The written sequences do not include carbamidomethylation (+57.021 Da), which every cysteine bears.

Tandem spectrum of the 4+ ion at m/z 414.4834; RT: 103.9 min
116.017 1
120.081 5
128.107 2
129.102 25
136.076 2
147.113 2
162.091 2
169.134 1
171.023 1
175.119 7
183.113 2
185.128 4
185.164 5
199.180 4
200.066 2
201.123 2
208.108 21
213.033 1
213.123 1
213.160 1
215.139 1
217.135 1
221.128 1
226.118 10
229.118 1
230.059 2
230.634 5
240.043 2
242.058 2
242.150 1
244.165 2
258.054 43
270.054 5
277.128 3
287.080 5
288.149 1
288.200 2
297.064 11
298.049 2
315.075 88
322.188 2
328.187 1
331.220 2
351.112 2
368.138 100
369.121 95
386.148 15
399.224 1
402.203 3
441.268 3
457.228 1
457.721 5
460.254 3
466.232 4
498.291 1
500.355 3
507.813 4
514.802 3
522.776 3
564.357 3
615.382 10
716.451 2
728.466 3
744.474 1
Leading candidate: (ac)-LKDVLLQVEDERR
Confidence: 0.40
Other candidates: other 0.60
Neutral mass: 1653.904 Da
Matched peaks:
116.017 1 unknown
120.081 5 unknown
128.107 2 a1
129.102 25 unknown
136.076 2 unknown
147.113 2 unknown
162.091 2 unknown
169.134 1 unknown
171.023 1 unknown
175.119 7 y1
183.113 2 unknown
185.128 4 unknown
185.164 5 unknown
199.180 4 unknown
200.066 2 unknown
201.123 2 unknown
208.108 21 unknown
213.033 1 unknown
213.123 1 unknown
213.160 1 unknown
215.139 1 unknown
217.135 1 unknown
221.128 1 unknown
226.118 10 unknown
229.118 1 unknown
230.059 2 unknown
230.634 5 y3(2+)
240.043 2 unknown
242.058 2 unknown
242.150 1 unknown
244.165 2 unknown
258.054 43 unknown
270.054 5 unknown
277.128 3 unknown
287.080 5 unknown
288.149 1 y4(2+)
288.200 2 unknown
297.064 11 unknown
298.049 2 unknown
315.075 88 unknown
322.188 2 unknown
328.187 1 unknown
331.220 2 y2
351.112 2 unknown
368.138 100 unknown
369.121 95 unknown
386.148 15 unknown
399.224 1 b3
402.203 3 y6(2+)
441.268 3 unknown
457.228 1 y7-H2O(2+)
457.721 5 y7-NH3(2+)
460.254 3 unknown
466.232 4 y7(2+)
498.291 1 b4
500.355 3 unknown
507.813 4 unknown
514.802 3 unknown
522.776 3 y8(2+)
564.357 3 unknown
615.382 10 unknown
716.451 2 unknown
728.466 3 unknown
744.474 1 unknown

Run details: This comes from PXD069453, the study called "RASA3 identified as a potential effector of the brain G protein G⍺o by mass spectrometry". The sample is from Mus musculus. Recorded for this sample: material: whole brain lysate immunoprecipitate; treatment: anti-Gαo IP, GTPγS; dose: 100 µM nucleotide; extract: gel plug in-gel tryptic digest. Protein cleavage by trypsin. The mass spectrometer used was Q Exactive Plus, with HCD as the fragmentation method.